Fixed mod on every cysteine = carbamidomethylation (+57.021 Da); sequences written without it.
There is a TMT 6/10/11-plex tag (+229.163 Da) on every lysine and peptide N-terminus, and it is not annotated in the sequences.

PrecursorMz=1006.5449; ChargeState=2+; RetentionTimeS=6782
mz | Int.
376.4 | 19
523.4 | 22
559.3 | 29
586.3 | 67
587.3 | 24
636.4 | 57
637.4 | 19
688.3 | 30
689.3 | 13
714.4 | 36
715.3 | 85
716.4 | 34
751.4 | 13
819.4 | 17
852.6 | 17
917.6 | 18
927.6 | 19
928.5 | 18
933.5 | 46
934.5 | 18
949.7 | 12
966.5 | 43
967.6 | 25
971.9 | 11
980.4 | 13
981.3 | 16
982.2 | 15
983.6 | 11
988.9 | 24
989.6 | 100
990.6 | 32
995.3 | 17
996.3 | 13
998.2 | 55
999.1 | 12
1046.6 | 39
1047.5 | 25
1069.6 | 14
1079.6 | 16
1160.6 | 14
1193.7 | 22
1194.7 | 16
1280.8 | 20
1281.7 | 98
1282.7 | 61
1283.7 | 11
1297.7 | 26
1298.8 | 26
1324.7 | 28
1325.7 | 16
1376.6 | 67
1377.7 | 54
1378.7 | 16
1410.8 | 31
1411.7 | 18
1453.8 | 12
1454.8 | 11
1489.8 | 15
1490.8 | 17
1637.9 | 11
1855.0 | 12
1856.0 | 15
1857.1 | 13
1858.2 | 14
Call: SLEEMNINTDIFK
Chance of being right: 0.99
Other possibilities: none in contention
Mods: only the fixed ones
Elemental formula: C83[13C]8H148N18[15N]2O28S
Share of listed intensity explained: 41%
Organism: Homo sapiens
Observed mass: 2011.075 Da
Residues whose order the peaks leave open: S1-E3
What each peak is:
- y1, 376.4
- y2, 523.4
- y3, 636.4
- y4, 751.4
- y5, 852.6
- y6, 966.5
- y7, 1079.6
- y8, 1193.7
- y9, 1324.7
- y10, 1453.8
- b3, 559.3
- b4, 688.3
- b5, 819.4
- b6, 933.5
- b7, 1046.6
- b8, 1160.6
- b10, 1376.6
- b11, 1489.8
- y3 isotope, 637.4
- b4 isotope, 689.3
- b6 isotope, 934.5
- y6 isotope, 967.6
- b7 isotope, 1047.5
- y8 isotope, 1194.7
- y9 isotope, 1325.7
- b10 isotope, 1377.7
- y10 isotope, 1454.8
- b11 isotope, 1490.8

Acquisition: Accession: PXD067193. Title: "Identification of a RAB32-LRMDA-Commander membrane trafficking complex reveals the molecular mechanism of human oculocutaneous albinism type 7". Organism of origin: Homo sapiens. Sample details: material: GFP-trap pulldown from cultured cells; treatment: GFP-trap pull-down; method: TMT 10plex, high-pH fractionated, SPS-MS3, Proteome Discoverer result file. Peptides were generated by digestion with trypsin. How were the ions fragmented? By CID. Fragment m/z values are accurate only to about 0.5.